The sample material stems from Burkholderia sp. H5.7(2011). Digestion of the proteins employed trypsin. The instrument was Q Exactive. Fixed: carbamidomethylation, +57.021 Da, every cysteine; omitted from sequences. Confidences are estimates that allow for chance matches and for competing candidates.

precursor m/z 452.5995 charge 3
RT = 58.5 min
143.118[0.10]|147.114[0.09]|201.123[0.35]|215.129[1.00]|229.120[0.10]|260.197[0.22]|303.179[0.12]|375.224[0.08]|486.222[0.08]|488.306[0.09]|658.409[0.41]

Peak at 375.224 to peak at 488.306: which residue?
That is a gap of 113.082, so it matches leucine or isoleucine (L/I) (residue mass 113.084).

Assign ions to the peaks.
147.11 is y1 +K, 260.20 is y2 +L, 375.22 is y3 +D, 488.31 is y4 +I, 658.41 is y6 +GL, 229.12 is b2 +DL, 486.22 is b5 +AGE, 201.12 is a2

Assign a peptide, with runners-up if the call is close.
DLAGEVLGLIDLK (confident)

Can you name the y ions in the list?
y1, y2, y3, y4 and y6.